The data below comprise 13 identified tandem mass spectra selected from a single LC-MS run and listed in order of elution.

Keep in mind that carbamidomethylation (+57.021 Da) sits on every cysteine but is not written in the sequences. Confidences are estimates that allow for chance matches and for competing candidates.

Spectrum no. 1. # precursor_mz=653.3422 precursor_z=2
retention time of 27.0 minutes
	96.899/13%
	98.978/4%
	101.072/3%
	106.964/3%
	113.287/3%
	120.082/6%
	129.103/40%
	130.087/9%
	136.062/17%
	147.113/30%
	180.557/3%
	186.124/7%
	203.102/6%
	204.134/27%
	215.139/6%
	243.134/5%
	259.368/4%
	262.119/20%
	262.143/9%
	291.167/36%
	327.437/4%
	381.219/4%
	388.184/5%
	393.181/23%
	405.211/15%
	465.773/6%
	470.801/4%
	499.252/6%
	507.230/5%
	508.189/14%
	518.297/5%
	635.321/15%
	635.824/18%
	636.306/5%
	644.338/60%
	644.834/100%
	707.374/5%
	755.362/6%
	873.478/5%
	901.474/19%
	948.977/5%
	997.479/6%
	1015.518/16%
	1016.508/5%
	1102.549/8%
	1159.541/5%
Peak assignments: [(147.113, "y1 +K"), (204.134, "y2 +G"), (291.167, "y3 +S"), (405.211, "y4 +N"), (518.297, "y5 +L"), (901.474, "b8"), (1015.518, "b9 +N"), (1102.549, "b10 +S"), (129.103, "y1-H2O"), (130.087, "y1-NH3"), (186.124, "y2-H2O"), (388.184, "y4-NH3"), (499.252, "b9-H2O 2+"), (101.072, "a1"), (873.478, "a8"), (644.338, "precursor-H2O 2+"), (644.834, "precursor-NH3 2+"), (215.139, "int. TL")]
Candidate sequences:
  QSRDISTLNSGK: very likely

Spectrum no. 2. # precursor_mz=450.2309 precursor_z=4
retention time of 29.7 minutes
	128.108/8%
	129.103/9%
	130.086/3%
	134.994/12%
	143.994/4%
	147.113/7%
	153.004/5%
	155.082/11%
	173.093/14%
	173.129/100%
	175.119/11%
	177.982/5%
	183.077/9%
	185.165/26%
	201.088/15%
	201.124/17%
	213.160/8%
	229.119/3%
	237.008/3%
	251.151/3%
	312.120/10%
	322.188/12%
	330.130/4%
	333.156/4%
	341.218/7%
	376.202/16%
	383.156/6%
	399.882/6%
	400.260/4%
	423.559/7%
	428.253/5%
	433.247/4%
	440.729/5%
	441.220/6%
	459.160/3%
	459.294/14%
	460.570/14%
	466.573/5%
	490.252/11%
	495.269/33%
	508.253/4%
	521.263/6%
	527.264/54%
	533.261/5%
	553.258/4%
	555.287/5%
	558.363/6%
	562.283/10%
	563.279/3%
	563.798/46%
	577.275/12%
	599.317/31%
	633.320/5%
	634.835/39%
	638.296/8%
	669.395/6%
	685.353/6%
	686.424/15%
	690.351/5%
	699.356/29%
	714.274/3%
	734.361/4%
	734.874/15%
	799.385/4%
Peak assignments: [(175.119, "y1 +R"), (495.269, "y8 2+"), (563.798, "y9 2+ +H"), (376.202, "y9 3+"), (599.317, "y10 2+ +A"), (399.882, "y10 3+"), (634.835, "y11 2+ +A"), (423.559, "y11 3+"), (699.356, "y12 2+ +E"), (466.573, "y12 3+"), (734.874, "y13 2+ +A"), (490.252, "y13 3+"), (201.124, "b2 +TV"), (555.287, "y9-NH3 2+"), (690.351, "y12-H2O 2+"), (173.129, "a2"), (173.093, "int. EA-CO"), (183.077, "int. EA-H2O"), (201.088, "int. EA"), (229.119, "int. VE"), (312.120, "int. EAE-H2O"), (330.130, "int. EAE")]
Candidate sequences:
  TVEAEAAHGTVTRHYR: near certain

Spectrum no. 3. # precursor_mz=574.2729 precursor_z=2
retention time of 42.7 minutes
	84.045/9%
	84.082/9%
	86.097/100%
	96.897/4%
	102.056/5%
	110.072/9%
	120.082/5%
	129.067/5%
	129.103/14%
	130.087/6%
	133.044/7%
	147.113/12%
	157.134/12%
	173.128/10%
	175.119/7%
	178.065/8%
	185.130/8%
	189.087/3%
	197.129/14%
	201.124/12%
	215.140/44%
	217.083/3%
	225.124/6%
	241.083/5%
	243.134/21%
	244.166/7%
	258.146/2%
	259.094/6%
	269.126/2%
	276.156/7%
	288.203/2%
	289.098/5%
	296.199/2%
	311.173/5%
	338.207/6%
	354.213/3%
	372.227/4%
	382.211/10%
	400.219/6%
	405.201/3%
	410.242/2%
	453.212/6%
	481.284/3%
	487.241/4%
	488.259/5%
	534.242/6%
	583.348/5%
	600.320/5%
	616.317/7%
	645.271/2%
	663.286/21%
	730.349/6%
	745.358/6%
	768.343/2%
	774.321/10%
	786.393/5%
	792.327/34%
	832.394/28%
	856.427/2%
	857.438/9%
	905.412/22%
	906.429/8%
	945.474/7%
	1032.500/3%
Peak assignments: [(147.113, "y1 +K"), (276.156, "y2 +E"), (405.201, "y3 +E"), (534.242, "y4 +E"), (663.286, "y5 +E"), (792.327, "y6 +E"), (905.412, "y7 +I"), (453.212, "y7 2+"), (243.134, "b2 +EI"), (129.103, "y1-H2O"), (130.087, "y1-NH3"), (258.146, "y2-H2O"), (645.271, "y5-H2O"), (774.321, "y6-H2O"), (225.124, "b2-H2O"), (338.207, "b3-H2O"), (102.056, "a1"), (215.140, "a2"), (241.083, "int. EE-H2O"), (259.094, "int. EE"), (84.045, "E-H2O immonium"), (84.082, "K-NH3 immonium"), (86.097, "L/I immonium")]
Candidate sequences:
  EIIEEEEEK: near certain

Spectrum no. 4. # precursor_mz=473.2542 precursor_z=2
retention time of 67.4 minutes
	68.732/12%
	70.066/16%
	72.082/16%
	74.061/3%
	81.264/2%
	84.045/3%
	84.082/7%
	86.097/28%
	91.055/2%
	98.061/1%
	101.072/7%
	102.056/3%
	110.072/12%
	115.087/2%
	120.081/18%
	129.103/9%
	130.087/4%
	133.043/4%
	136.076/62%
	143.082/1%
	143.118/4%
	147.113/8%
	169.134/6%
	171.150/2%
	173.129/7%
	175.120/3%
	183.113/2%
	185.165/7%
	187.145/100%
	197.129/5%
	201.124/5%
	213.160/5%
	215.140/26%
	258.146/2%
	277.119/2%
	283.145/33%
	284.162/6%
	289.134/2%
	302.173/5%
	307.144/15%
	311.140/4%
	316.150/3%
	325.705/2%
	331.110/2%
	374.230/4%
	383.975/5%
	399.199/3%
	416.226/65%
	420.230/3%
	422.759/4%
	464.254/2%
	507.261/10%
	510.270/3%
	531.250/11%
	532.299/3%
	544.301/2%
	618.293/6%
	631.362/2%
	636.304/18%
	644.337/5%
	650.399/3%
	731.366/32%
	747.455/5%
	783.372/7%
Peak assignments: [(175.120, "y1 +R"), (416.226, "y4 +PSG"), (531.250, "y5 +D"), (644.337, "y6 +L"), (731.366, "y7 +S"), (215.140, "b2 +TL"), (302.173, "b3 +S"), (399.199, "y4-NH3"), (197.129, "b2-H2O"), (284.162, "b3-H2O"), (74.061, "a1"), (187.145, "a2"), (464.254, "precursor-H2O 2+"), (173.129, "int. LS-CO"), (183.113, "int. LS-H2O"), (201.124, "int. LS"), (316.150, "int. SLD"), (70.066, "P immonium"), (86.097, "L/I immonium")]
Candidate sequences:
  TLSLDPSGR: near certain
Probably co-isolated: YFESLCK [z=2] - y1 147.113, y2 307.144, b2 311.140, y3 420.230, y4 507.261, y5 636.304, y6 783.372

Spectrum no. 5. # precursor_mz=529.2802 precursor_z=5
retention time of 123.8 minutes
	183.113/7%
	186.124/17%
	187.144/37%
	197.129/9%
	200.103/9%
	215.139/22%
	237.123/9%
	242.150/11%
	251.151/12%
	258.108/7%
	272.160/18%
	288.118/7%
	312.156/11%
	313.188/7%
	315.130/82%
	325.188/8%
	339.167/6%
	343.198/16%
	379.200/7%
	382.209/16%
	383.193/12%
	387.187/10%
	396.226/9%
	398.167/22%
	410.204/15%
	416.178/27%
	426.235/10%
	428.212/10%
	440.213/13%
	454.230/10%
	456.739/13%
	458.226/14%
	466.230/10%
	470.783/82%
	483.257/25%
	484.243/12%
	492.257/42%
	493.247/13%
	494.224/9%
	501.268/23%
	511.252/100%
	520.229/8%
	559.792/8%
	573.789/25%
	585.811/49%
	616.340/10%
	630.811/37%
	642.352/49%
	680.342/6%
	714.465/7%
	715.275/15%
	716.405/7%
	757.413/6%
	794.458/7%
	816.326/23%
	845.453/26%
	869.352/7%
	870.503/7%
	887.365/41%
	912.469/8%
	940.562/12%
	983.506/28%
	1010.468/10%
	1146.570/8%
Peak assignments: [(714.465, "y6"), (940.562, "y8 +PE"), (470.783, "y8 2+"), (585.811, "y10 2+ +DD"), (642.352, "y11 2+ +L"), (251.151, "b2 +LH"), (912.469, "b8"), (456.739, "b8 2+"), (983.506, "b9 +A"), (492.257, "b9 2+"), (1146.570, "b10 +Y"), (573.789, "b10 2+"), (630.811, "b11 2+ +N"), (680.342, "b12 2+ +V"), (483.257, "b9-H2O 2+")]
Candidate sequences:
  LHGVRDYAAYNVLDDPELRQGIK: very likely

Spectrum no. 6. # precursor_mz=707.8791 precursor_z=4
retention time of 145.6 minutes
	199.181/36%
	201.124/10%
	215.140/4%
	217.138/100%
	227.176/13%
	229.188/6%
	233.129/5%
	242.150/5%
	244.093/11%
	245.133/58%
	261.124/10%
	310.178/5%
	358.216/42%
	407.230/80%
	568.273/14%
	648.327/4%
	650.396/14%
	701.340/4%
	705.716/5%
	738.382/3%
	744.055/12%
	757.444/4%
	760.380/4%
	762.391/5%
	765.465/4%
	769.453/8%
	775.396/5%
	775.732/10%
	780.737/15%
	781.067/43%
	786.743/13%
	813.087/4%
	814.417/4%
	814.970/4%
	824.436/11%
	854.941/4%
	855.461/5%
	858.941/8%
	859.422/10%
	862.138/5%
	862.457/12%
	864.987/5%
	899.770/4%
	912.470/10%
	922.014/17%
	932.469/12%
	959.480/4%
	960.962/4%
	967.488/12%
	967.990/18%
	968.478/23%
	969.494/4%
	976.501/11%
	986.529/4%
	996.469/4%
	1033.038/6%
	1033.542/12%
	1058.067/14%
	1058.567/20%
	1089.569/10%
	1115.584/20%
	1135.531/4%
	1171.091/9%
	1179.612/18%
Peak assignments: [(310.178, "y2 +YK"), (407.230, "y3 +P"), (650.396, "y11 2+"), (757.444, "y13 2+ +VD"), (864.987, "y15 2+ +TN"), (922.014, "y16 2+ +N"), (1058.067, "y19 2+ +GSQ"), (705.716, "y19 3+"), (1115.584, "y20 2+ +D"), (744.055, "y20 3+"), (1179.612, "y21 2+ +Q"), (786.743, "y21 3+"), (824.436, "y22 3+ +I"), (862.138, "y23 3+ +L"), (245.133, "b2 +MI"), (358.216, "b3 +L"), (1171.091, "y21-NH3 2+"), (968.478, "b9-H2O"), (217.138, "a2"), (199.181, "int. IL-CO"), (227.176, "int. IL"), (233.129, "int. PY-CO"), (242.150, "int. IQ"), (244.093, "int. QD"), (261.124, "int. PY"), (1058.567, "y19 2+ isotope")]
Candidate sequences:
  MILIQDGSQNTNVDKPLRIIGDPYK: very likely

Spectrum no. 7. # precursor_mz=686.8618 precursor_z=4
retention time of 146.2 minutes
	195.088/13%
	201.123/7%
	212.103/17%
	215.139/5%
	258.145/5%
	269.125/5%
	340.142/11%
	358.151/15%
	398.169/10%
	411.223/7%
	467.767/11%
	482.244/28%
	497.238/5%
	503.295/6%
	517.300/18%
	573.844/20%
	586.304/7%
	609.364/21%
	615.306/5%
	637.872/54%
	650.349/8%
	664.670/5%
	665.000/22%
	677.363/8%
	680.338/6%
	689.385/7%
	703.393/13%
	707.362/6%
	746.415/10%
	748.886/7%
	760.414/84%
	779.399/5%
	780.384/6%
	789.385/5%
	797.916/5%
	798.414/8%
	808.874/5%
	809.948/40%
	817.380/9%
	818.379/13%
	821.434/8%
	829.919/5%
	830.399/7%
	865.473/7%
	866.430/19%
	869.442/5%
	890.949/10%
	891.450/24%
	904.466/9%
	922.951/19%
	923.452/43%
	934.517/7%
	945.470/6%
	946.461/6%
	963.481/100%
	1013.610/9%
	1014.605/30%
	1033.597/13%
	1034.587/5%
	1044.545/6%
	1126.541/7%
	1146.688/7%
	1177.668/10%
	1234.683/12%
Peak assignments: [(650.349, "y5"), (779.399, "y6 +E"), (866.430, "y7 +S"), (963.481, "y8 +P"), (482.244, "y8 2+"), (1126.541, "y9 +Y"), (821.434, "b8"), (411.223, "b8 2+"), (934.517, "b9 +I"), (467.767, "b9 2+"), (1033.597, "b10 +V"), (517.300, "b10 2+"), (1146.688, "b11 +L"), (573.844, "b11 2+"), (609.364, "b12 2+ +A"), (637.872, "b13 2+ +G"), (703.393, "b14 2+ +M"), (760.414, "b15 2+ +N"), (809.948, "b16 2+ +V"), (945.470, "y8-H2O"), (946.461, "y8-NH3"), (195.088, "int. GH")]
Candidate sequences:
  AATQVRGHIVLAGMNVYPSEFENIK: near certain

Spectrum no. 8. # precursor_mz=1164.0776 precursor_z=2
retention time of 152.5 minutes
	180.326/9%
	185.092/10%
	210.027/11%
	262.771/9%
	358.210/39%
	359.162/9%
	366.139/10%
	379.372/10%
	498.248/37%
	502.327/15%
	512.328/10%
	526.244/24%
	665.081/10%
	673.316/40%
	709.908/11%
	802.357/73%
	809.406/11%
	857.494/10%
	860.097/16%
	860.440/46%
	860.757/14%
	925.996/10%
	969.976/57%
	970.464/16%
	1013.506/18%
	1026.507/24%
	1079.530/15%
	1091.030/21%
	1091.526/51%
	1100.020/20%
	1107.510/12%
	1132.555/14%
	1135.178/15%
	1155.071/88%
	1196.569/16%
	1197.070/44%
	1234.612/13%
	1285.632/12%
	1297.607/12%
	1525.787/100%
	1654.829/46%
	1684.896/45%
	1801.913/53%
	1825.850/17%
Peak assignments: [(502.327, "y4"), (1525.787, "y12"), (1654.829, "y13 +E"), (1801.913, "y14 +F"), (969.976, "y15 2+ +H"), (1013.506, "y16 2+ +S"), (526.244, "b5"), (673.316, "b6 +F"), (802.357, "b7 +E"), (1825.850, "b15"), (1026.507, "b17 2+ +LL"), (1091.030, "b18 2+ +E"), (1155.071, "precursor-H2O 2+"), (185.092, "int. PS"), (1091.526, "b18 2+ isotope")]
Candidate sequences:
  VAMSHFEPSEYIRYDLLEK: very likely

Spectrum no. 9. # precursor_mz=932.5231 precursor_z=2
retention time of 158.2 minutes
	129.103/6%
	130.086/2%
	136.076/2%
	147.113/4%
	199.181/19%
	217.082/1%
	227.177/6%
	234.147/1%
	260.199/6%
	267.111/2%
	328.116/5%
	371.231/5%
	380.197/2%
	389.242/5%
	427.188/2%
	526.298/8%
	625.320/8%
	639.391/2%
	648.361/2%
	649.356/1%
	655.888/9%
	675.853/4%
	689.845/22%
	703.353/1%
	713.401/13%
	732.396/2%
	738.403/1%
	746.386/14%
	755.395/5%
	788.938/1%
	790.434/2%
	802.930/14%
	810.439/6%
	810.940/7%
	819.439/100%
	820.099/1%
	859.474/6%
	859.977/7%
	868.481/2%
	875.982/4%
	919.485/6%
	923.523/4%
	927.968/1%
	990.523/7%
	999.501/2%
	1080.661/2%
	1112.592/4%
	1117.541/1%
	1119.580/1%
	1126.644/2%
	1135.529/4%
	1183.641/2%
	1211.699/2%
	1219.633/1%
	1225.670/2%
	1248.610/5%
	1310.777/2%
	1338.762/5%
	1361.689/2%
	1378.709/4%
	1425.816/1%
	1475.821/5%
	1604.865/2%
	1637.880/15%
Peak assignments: [(147.113, "y1 +K"), (260.199, "y2 +L"), (389.242, "y3 +E"), (526.298, "y4 +H"), (639.391, "y5 +L"), (1080.661, "y9"), (1211.699, "y10 +M"), (1310.777, "y11 +V"), (655.888, "y11 2+"), (1425.816, "y12 +D"), (713.401, "y12 2+"), (1637.880, "y14 +PD"), (819.439, "y14 2+"), (875.982, "y15 2+ +I"), (227.177, "b2 +LI"), (1225.670, "b11"), (1338.762, "b12 +L"), (1475.821, "b13 +H"), (738.403, "b13 2+"), (1604.865, "b14 +E"), (802.930, "b14 2+"), (859.474, "b15 2+ +L"), (129.103, "y1-H2O"), (130.086, "y1-NH3"), (371.231, "y3-H2O"), (810.439, "y14-H2O 2+"), (810.940, "y14-NH3 2+"), (199.181, "a2"), (923.523, "precursor-H2O 2+"), (267.111, "int. HE"), (328.116, "int. PDD"), (380.197, "int. LHE"), (427.188, "int. PDDV"), (859.977, "b15 2+ isotope")]
Candidate sequences:
  LIPDDVMTRLALHELK: near certain
Probably co-isolated: LLQDYHDSYLLSETQAEAAAETLSK [z=3] - y2 234.147, y6 648.361, y8 790.434, y9 919.485, y10 990.523, b11 1361.689

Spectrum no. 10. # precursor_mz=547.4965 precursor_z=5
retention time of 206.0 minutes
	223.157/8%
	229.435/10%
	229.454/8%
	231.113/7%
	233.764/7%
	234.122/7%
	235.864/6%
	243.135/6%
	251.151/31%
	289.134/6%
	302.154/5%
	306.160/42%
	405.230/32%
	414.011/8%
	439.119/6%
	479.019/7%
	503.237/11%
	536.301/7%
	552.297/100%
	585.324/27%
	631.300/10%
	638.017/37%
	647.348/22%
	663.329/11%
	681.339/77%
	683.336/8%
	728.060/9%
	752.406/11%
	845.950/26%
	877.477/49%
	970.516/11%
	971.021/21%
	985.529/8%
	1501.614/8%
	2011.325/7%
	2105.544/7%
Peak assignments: [(306.160, "y2 +MR"), (405.230, "y3 +V"), (552.297, "y4 +F"), (681.339, "y5 +E"), (251.151, "b2 +IH"), (503.237, "b4 +HD"), (631.300, "b5 +Q"), (536.301, "b14 3+"), (877.477, "b15 2+ +F"), (585.324, "b15 3+"), (970.516, "b16 2+ +W"), (647.348, "b16 3+"), (728.060, "b18 3+ +IE"), (289.134, "y2-NH3"), (663.329, "y5-H2O"), (223.157, "a2"), (243.135, "int. IE"), (971.021, "b16 2+ isotope")]
Candidate sequences:
  IHHDQPVKPLDRAVFWIEFVMR: very likely

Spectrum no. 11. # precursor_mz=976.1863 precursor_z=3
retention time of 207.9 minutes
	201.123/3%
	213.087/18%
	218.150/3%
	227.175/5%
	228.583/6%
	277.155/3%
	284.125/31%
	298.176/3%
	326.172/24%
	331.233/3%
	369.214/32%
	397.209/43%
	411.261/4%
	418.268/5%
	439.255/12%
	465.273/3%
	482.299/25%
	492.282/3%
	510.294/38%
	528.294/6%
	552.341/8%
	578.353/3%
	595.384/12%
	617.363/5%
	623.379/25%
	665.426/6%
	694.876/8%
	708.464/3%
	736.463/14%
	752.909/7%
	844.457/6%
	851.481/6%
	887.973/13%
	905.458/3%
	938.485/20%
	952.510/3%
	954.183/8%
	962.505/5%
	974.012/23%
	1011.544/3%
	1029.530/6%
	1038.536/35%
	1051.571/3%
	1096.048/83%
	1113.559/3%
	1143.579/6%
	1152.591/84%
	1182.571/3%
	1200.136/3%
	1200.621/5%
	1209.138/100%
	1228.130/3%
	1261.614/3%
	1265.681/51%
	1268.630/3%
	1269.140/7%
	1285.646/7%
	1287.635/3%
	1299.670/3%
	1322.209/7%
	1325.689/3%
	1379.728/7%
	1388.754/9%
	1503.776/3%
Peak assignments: [(218.150, "y2 +AK"), (331.233, "y3 +L"), (418.268, "y4 +S"), (617.363, "y6 +QA"), (1388.754, "y13"), (694.876, "y13 2+"), (1503.776, "y14 +D"), (844.457, "y16 2+ +AL"), (887.973, "y17 2+ +S"), (938.485, "y18 2+ +T"), (974.012, "y19 2+ +A"), (1038.536, "y20 2+ +E"), (1096.048, "y21 2+ +D"), (1152.591, "y22 2+ +L"), (1209.138, "y23 2+ +L"), (1265.681, "y24 2+ +I"), (1322.209, "y25 2+ +I"), (1379.728, "y26 2+ +D"), (952.510, "y27 3+ +P"), (284.125, "b3 +APD"), (397.209, "b4 +I"), (510.294, "b5 +I"), (623.379, "b6 +L"), (736.463, "b7 +L"), (851.481, "b8 +D"), (1051.571, "b10 +EA"), (201.123, "y2-NH3"), (1029.530, "y20-H2O 2+"), (1143.579, "y22-H2O 2+"), (1200.136, "y23-H2O 2+"), (1200.621, "y23-NH3 2+"), (492.282, "b5-H2O"), (369.214, "a4"), (482.299, "a5"), (595.384, "a6"), (708.464, "a7"), (213.087, "int. PD"), (227.175, "int. II"), (326.172, "int. PDI"), (439.255, "int. PDII"), (552.341, "int. PDIIL"), (665.426, "int. PDIILL")]
Candidate sequences:
  APDIILLDEATSALDTSNERAIQASLAK: near certain

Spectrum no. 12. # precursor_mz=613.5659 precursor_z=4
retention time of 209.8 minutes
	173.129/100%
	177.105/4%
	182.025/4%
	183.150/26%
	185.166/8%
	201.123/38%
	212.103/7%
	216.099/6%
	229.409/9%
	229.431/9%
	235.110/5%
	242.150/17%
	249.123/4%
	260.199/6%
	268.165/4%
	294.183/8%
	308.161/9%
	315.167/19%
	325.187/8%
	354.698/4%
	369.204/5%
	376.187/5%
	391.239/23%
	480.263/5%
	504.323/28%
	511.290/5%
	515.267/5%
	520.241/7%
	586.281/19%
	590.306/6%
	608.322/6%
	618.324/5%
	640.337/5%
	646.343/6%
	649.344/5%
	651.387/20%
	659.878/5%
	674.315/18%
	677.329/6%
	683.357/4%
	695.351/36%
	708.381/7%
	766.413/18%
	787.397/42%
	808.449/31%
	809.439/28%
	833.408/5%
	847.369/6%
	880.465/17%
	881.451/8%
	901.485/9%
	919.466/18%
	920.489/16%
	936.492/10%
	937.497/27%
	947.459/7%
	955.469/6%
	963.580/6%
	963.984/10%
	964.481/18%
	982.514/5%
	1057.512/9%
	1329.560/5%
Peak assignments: [(260.199, "y2 +LK"), (391.239, "y3 +M"), (504.323, "y4 +I"), (651.387, "y5 +F"), (766.413, "y6 +D"), (880.465, "y7 +N"), (833.408, "y14 2+"), (963.984, "y17 2+ +GGF"), (201.123, "b2 +SI"), (315.167, "b3 +N"), (964.481, "y8-NH3"), (955.469, "y17-NH3 2+"), (677.329, "b13-H2O 2+"), (173.129, "a2"), (268.165, "int. PLG"), (325.187, "int. INP"), (376.187, "int. DFI")]
Candidate sequences:
  SINPLGGFVHYGEVTNDFIMLK: very likely
Probably co-isolated: DKFEPGILQLSQWFK [z=3] - y2 294.183, y3 480.263, b4 520.241, y4 608.322, b6 674.315, y5 695.351, b7 787.397, y7 936.492

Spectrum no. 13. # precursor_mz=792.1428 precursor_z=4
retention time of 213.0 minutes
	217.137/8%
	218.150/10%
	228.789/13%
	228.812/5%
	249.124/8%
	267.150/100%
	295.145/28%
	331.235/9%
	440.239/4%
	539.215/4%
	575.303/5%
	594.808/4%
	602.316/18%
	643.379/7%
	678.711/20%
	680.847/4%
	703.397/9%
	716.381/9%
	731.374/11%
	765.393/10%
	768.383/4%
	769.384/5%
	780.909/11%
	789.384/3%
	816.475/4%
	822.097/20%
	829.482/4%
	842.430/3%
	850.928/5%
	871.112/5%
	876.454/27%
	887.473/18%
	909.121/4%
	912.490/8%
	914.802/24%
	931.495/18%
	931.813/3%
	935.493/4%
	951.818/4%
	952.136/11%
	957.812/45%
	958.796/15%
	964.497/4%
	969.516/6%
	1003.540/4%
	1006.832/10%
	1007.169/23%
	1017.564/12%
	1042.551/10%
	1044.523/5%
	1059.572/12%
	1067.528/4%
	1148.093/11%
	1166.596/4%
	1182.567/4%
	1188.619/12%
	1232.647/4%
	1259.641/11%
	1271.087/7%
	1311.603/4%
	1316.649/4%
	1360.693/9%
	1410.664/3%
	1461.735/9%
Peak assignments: [(218.150, "y2 +AK"), (331.235, "y3 +I"), (575.303, "y5 +ED"), (703.397, "y6 +K"), (816.475, "y7 +I"), (931.495, "y8 +D"), (1059.572, "y9 +Q"), (1188.619, "y10 +E"), (594.808, "y10 2+"), (1259.641, "y11 +A"), (1360.693, "y12 +T"), (680.847, "y12 2+"), (1461.735, "y13 +T"), (731.374, "y13 2+"), (780.909, "y14 2+ +V"), (716.381, "y19 3+"), (765.393, "y20 3+ +F"), (1232.647, "y22 2+ +GL"), (822.097, "y22 3+"), (876.454, "y23 3+ +Y"), (914.802, "y24 3+ +D"), (957.812, "y25 3+ +E"), (1006.832, "y26 3+ +F"), (295.145, "b2 +FF"), (539.215, "b4 +ED"), (1007.169, "b26 3+"), (1042.551, "y9-NH3"), (267.150, "a2")]
Candidate sequences:
  FFEDYGLFMREGIVTTAEQDIKEDIAK: near certain

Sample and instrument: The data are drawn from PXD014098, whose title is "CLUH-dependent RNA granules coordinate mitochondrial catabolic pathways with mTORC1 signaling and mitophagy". Organism(s): Mus musculus. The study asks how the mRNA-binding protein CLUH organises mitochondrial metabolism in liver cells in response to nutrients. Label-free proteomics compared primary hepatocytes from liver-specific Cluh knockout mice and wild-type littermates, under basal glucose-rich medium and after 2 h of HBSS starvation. The sample: material: primary hepatocytes; genotype: liver-specific Cluh knockout. Proteolytic enzyme: trypsin. For these measurements the instrument was Q Exactive and fragmentation was done by HCD.